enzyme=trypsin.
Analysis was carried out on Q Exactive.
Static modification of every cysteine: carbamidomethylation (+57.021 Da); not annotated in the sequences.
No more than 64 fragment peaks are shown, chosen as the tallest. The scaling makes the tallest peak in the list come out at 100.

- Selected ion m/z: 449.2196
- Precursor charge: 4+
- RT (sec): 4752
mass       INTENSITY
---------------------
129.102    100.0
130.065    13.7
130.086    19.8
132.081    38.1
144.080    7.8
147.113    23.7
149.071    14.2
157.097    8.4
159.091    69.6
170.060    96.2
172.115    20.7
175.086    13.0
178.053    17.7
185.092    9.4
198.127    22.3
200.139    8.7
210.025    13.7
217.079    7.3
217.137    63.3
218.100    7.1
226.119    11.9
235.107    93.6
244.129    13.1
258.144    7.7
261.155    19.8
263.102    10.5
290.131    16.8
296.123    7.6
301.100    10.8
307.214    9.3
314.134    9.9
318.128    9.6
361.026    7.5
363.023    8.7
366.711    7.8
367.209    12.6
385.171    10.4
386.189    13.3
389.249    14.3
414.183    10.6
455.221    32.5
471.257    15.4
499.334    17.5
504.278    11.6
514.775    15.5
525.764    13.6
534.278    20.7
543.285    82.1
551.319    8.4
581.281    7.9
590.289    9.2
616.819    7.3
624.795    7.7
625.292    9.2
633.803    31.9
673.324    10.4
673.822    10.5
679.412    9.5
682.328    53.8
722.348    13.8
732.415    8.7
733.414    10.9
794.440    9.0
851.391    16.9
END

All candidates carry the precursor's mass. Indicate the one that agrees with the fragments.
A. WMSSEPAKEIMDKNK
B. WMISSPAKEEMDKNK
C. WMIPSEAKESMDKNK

The peptide is WMIPSEAKESMDKNK (C).

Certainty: confident, 99%
Assigned peaks: y1-18 at 129.102; y1-17 at 130.086; y1 at 147.113; Imm-W at 159.091; y2-17 at 244.129; y2 at 261.155; a2 at 290.131; int PSE-18 at 296.123; int PSE at 314.134; b2 at 318.128; int PSEA at 385.171; y3 at 389.249; y12^3 at 455.221; y4 at 504.278; y9^2 at 525.764; y10-18^2 at 581.281; y10^2 at 590.289; y11-18^2 at 624.795; y11-17^2 at 625.292; y11^2 at 633.803; y12-18^2 at 673.324; y12-17^2 at 673.822; y12^2 at 682.328; y6 at 722.348; y7 at 851.391